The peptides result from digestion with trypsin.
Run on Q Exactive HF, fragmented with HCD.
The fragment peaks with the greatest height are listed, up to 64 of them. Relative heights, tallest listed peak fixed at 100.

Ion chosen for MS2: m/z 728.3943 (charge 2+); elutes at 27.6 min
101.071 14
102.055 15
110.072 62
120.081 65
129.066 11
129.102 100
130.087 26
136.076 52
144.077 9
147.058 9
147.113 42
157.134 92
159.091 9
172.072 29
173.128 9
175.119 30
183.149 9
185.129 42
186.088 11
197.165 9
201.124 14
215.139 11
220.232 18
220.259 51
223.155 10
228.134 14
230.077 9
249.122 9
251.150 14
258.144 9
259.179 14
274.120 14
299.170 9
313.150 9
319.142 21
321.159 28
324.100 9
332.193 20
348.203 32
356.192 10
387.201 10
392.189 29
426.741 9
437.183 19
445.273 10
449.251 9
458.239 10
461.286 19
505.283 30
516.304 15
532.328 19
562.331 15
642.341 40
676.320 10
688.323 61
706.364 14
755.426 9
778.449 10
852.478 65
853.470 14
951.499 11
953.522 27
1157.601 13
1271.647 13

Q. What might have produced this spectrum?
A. ALNGFTPLHIAC[Propionamide]K
Match confidence: 0.90
Other possibilities: n/a

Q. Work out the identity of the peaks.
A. y_1+ +K at 147.113 | y_2+ +C[Propionamide] at 321.159 | y_3+ +A at 392.189 | y_4+ +I at 505.283 | y_5+ +H at 642.341 | y_6+ +L at 755.426 | y_7+ +P at 852.478 | y_7++ at 426.741 | y_8+ +T at 953.522 | y_10+ +GF at 1157.601 | y_11+ +N at 1271.647 | b_2+ +AL at 185.129 | b_3+ +N at 299.170 | b_4+ +G at 356.192 | b_9+ at 951.499 | y_1-H2O+ at 129.102 | y_1-NH3+ at 130.087 | a_2+ at 157.134 | int NG-CO at 144.077 | int NG at 172.072 | int LH-CO at 223.155 | int LN at 228.134 | int FT at 249.122 | int LH at 251.150 | int NGF at 319.142 | int PLH at 348.203 | int TPLH at 449.251 | int PLHI at 461.286 | int PLHIAC[Propionamide] at 706.364 | imm. H at 110.072 | imm. F at 120.081

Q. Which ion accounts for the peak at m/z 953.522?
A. You are looking at y_8+ at m/z 953.522, which corresponds to the last 8 residues (TPLHIACK), charge 1+.

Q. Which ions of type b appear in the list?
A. b2, b3, b4 and b9.

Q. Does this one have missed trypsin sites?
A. Zero missed sites.

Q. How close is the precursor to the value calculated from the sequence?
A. The theoretical m/z is 728.3925, which gives an error of +2.5 ppm.